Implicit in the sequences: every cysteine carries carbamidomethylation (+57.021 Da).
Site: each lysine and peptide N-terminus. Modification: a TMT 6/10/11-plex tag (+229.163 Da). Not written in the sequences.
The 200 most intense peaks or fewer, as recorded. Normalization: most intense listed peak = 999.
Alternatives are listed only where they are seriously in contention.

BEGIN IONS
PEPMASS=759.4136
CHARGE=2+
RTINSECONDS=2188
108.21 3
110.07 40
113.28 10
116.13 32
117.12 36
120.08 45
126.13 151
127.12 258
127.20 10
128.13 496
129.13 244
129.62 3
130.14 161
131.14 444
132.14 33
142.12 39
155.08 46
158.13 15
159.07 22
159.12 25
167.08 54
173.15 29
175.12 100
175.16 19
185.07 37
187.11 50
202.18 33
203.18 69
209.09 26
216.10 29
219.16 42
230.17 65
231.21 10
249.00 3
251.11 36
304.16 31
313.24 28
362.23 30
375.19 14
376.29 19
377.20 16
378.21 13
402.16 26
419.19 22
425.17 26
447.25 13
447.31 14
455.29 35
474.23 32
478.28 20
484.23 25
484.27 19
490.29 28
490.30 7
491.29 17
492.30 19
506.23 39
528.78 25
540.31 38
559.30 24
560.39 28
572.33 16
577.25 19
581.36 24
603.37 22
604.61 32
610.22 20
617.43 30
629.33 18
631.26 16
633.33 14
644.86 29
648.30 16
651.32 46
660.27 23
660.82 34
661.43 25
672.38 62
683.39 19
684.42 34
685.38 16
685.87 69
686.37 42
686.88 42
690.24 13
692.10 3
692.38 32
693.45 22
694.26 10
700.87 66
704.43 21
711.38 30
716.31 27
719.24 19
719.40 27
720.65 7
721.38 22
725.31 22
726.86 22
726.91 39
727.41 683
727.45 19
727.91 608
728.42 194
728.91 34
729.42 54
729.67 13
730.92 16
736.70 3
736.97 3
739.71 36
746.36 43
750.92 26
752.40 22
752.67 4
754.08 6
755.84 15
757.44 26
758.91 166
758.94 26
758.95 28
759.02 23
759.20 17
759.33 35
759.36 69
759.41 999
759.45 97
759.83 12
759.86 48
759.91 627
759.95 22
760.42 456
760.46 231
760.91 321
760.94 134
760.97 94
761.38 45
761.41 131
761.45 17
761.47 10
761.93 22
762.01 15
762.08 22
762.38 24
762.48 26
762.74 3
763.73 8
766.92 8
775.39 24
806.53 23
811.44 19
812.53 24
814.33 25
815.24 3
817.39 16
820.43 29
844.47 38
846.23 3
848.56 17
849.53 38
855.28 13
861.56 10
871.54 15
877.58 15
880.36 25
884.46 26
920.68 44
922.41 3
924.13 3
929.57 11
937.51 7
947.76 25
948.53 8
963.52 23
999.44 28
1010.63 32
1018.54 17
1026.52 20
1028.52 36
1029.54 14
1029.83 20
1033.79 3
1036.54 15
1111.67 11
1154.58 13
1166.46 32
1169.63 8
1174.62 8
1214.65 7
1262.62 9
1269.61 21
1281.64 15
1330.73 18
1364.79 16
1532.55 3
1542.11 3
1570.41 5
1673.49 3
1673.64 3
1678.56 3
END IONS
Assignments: 175.12 is y(1); 304.16 is y(2); 419.19 is y(3); 506.23 is y(4); 577.25 is y(5); 648.30 is y(6); 761.38 is y(7); 1028.52 is y(10); 377.20 is b(1); 490.29 is b(2); 757.44 is b(5); 1214.65 is b(10); 402.16 is y(3)-NH3; 631.26 is y(6)-NH3; 693.45 is b(5)-CH4SO; 806.53 is b(6)-CH4SO; 727.41 is prec-CH4SO++; 759.41 is prec++; 126.13 is reporter ion; 127.12 is reporter ion; 128.13 is reporter ion; 129.13 is reporter ion; 130.14 is reporter ion; 131.14 is reporter ion; 132.14 is reporter ion 13C; 491.29 is b(2) 13C; 727.91 is prec-CH4SO++ 13C; 728.42 is prec-CH4SO++ 13C2; 728.91 is prec-CH4SO++ 13C3
Candidates, best first:
  M[Oxidation]LPGIIAASDER: 0.90
Mods: oxidation on M1 | Molecular formula: C62[13C]4H113N16[15N]O21S | Mass error: +0.3 ppm | Intensity explained: 45% | Source protein: F-ATPase protein 6 (HaLaN_12278, A0A699Z097) | Protein positions: 140-151 | Precursor neutral mass: 1516.813 Da | Order not fixed by the main ion series: P3-I5

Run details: Conditions of this sample: organism: Haematococcus pluvialis; material: extracellular vesicles from culture medium; treatment: high light (350 µmol/m2/s) and sodium acetate (45 mM) stress; extract: exosome protein extraction kit, tryptic peptides; method: TMT labelling, HPLC fractionation, LC-MS/MS. Proteolysis was carried out with trypsin.